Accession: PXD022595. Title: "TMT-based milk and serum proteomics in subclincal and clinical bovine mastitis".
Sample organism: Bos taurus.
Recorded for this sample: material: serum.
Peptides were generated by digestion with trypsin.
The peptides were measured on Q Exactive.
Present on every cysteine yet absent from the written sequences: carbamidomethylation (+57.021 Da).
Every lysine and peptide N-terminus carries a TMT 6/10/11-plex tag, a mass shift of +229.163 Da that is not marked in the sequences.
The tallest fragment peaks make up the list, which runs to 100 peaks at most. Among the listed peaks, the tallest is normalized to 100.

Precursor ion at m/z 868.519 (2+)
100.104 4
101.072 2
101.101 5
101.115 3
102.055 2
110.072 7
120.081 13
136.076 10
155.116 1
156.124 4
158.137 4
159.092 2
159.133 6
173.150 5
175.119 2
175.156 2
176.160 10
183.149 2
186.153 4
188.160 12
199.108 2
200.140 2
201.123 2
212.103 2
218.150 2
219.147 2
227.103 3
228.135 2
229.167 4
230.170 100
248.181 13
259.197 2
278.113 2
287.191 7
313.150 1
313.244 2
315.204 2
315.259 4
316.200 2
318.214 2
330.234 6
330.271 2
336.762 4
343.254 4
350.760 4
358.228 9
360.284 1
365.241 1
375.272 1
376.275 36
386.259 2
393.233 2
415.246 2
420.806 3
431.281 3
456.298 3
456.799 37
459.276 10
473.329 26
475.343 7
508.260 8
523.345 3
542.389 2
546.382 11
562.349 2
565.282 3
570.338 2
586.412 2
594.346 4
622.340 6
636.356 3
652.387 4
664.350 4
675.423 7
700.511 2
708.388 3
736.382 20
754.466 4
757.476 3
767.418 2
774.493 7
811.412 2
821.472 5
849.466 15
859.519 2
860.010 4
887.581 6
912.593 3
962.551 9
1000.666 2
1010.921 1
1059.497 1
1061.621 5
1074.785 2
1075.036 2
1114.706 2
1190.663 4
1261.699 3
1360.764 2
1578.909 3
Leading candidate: GATYNIIVEAVK
Estimated confidence: 99%
Next best: nothing close
PTMs: only the fixed ones | Elemental formula: C74[13C]8H136N16[15N]2O22 | Theoretical neutral mass: 1735.0286 Da | Bond coverage: 11 of 11 | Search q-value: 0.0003 | Order taken from the database: none
Assigned peaks: 102.055 -> Imm-E; 136.076 -> Imm-Y; 230.170 -> whole tag; 259.197 -> a1; 287.191 -> b1; 330.234 -> a2; 358.228 -> b2; 376.275 -> y1; 431.281 -> a3; 459.276 -> b3; 475.343 -> y2; 546.382 -> y3; 594.346 -> a4; 622.340 -> b4; 675.423 -> y4; 708.388 -> a5; 736.382 -> b5; 774.493 -> y5; 821.472 -> a6; 849.466 -> b6; 859.519 -> p-H2O++; 860.010 -> p-NH3++; 887.581 -> y6; 962.551 -> b7; 1000.666 -> y7; 1061.621 -> b8; 1114.706 -> y8; 1190.663 -> b9; 1261.699 -> b10; 1360.764 -> b11